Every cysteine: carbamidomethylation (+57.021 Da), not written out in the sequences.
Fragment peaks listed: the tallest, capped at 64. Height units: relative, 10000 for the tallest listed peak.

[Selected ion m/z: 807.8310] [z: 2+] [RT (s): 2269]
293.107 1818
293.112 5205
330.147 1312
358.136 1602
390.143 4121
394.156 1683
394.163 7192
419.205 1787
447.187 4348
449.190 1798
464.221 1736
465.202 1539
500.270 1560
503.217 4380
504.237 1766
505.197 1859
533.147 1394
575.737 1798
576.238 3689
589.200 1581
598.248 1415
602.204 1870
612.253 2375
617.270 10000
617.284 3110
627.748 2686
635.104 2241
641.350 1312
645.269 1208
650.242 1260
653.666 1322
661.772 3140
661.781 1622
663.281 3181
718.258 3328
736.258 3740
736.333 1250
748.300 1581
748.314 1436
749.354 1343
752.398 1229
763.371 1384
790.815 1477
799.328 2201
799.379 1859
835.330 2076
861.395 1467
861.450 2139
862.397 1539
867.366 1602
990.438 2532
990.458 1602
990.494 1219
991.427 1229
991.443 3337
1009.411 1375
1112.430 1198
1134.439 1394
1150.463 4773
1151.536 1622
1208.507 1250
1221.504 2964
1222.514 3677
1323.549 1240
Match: EYTACELMNIY(ph)K
Conf.: 0.99
Monoisotopic mass: 1613.6507 Da
Share of listed intensity explained: 48%
Cleavages seen: 9 of 11
From protein: Phenylalanine--tRNA ligase beta subunit (FARSB, Q9NSD9)
Residues whose order the peaks leave open: E1-Y2, Y11-K12
Assignments: 390.143 (y2 +Y(ph)K), 503.217 (y3 +I), 617.270 (y4 +N), 748.314 (y5 +M), 861.395 (y6 +L), 990.438 (y7 +E), 1150.463 (y8 +C), 575.737 (y8^2), 1221.504 (y9 +A), 661.781 (y10^2 +T), 293.112 (b2 +EY), 394.163 (b3 +T), 465.202 (b4 +A), 867.366 (b7 +CEL), 1112.430 (b9 +MN), 447.187 (b4-H2O), 736.258 (b6-H2O), 1208.507 (b10-NH3), 799.328 (p-NH3^2), 602.204 (MNIY(ph) internal), 862.397 (y6 isotope), 1222.514 (y9 isotope)

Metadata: Biological source: Homo sapiens. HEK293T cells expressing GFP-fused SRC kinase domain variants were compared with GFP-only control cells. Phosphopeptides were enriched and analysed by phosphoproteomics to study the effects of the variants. Experimental condition: strain: HEK293T; material: cell lysate; extract: TiO2 phosphopeptide enrichment. Enzymatic digestion was performed using trypsin.